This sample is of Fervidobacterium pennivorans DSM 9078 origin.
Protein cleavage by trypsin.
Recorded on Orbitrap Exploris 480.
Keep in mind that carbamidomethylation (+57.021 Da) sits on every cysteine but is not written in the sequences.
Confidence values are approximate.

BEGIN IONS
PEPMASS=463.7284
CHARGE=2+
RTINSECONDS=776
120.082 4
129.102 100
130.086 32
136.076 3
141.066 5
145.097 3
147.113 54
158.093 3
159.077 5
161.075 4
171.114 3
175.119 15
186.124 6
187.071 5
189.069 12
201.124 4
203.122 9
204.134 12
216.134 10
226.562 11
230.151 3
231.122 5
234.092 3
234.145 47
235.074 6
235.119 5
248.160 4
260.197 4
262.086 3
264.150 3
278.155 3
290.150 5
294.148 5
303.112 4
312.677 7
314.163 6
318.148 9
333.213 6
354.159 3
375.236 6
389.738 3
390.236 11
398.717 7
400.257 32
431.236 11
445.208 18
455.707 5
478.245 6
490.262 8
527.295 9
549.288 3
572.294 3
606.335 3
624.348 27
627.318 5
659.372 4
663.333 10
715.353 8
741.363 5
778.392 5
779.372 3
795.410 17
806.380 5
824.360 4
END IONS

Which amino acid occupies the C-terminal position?
K = lysine.

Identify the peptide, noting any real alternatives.
MGNPHSGVK, probability 0.98

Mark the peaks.
129.102 -> y1-H2O; 130.086 -> y1-NH3; 147.113 -> y1; 161.075 -> a2; 189.069 -> b2; 264.150 -> y5 2+; 303.112 -> b3; 312.677 -> y6 2+; 390.236 -> y4; 527.295 -> y5; 606.335 -> y6-H2O; 624.348 -> y6; 778.392 -> y8-NH3; 795.410 -> y8
Probably mixed in: GENHDLSR [z=2] - 175.119 -> y1; 187.071 -> b2; 375.236 -> y3; 490.262 -> y4; 627.318 -> y5; 741.363 -> y6